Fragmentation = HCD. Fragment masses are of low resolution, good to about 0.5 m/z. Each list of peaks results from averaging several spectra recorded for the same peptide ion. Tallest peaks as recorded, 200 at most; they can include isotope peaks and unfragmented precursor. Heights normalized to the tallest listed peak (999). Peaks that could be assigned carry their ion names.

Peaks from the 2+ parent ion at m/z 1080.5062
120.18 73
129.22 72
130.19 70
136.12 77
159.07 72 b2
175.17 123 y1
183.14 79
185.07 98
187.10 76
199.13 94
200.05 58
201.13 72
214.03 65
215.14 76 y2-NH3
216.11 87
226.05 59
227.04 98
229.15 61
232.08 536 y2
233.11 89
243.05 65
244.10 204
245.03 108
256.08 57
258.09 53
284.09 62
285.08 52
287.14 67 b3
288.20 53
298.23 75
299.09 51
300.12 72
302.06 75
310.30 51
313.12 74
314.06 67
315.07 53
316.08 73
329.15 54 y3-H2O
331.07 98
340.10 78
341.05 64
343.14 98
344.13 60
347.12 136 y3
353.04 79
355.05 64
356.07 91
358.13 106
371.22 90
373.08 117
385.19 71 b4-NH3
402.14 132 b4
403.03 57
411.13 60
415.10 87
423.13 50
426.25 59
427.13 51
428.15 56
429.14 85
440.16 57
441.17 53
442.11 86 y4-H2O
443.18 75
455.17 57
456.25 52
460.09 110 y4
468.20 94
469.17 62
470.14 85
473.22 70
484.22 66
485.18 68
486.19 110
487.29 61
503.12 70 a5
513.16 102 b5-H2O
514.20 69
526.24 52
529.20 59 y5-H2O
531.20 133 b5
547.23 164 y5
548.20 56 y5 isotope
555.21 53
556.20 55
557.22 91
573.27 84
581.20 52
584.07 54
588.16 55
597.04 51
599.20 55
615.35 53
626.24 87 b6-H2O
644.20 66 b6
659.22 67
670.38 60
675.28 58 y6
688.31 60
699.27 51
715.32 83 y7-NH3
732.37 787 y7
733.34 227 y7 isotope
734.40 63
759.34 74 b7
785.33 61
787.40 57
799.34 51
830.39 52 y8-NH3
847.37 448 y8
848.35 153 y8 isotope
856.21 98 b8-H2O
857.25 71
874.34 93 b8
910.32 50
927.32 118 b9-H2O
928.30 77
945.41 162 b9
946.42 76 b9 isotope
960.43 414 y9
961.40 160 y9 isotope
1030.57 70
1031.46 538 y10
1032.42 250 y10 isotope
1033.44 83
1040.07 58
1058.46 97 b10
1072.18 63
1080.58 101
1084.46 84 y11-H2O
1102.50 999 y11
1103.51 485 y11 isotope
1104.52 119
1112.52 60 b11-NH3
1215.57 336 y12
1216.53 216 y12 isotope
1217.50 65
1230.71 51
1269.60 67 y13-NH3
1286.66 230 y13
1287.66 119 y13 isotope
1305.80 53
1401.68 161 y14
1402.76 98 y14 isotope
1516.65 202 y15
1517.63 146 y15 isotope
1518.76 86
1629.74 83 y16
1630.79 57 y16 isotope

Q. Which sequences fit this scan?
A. {"ASQDELDDAIAALDGQSLDGR": "99%"}

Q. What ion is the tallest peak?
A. That's y11 at m/z 1102.50, in other words the last 11 residues (AALDGQSLDGR), charge 1+.

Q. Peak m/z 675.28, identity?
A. Ion: y6. m/z: 675.28. Corresponds to the last 6 residues (QSLDGR), charge 1+.

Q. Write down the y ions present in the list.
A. y1, y2, y3, y4, y5, y6, y7, y8, y9, y10, y11, y12, y13, y14, y15 and y16.